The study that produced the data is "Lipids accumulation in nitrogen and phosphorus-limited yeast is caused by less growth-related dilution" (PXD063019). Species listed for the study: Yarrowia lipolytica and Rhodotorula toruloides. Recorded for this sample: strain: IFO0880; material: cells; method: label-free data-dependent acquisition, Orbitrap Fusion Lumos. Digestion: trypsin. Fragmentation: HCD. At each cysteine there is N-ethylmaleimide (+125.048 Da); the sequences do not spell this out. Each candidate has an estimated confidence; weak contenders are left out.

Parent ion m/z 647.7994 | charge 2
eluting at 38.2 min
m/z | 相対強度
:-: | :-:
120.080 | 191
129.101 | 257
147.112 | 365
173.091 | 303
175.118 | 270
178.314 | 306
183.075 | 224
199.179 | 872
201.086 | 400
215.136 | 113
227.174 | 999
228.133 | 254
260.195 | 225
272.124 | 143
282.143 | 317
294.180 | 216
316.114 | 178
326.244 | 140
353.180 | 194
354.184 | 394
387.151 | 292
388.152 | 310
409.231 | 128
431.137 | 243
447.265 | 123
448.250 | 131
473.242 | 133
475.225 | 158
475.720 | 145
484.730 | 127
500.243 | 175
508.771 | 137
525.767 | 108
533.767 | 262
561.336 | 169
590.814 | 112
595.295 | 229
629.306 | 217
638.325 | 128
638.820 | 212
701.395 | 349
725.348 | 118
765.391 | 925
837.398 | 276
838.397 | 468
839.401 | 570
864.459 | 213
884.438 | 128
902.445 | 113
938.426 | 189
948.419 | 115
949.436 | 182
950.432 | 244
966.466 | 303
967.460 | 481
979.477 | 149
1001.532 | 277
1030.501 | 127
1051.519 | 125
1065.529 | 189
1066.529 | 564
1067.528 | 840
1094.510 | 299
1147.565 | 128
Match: AEDDVGM[Oxidation]LSSVR (confidence 99%)
Modifications: oxidation on M7; Calculated monoisotopic mass: 1293.5871 Da; Backbone bonds with an ion: 7 of 11; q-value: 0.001; Observed mass: 1293.584 Da; Order not fixed by the main ion series: A1-E2, G6-M7, S9-V11
Peak identities: y7 = 765.391 | b2 = 201.086 | y7-CH4SO = 701.395 | a2 = 173.091 | y10 = 1094.510 | int. DDVG = 387.151 | y1 = 175.118 | b4 = 431.137 | b2-H2O = 183.075 | y8 = 864.459 | b3 = 316.114 | y5 = 561.336 | y9 = 979.477 | int. DVG = 272.124 | y4 = 448.250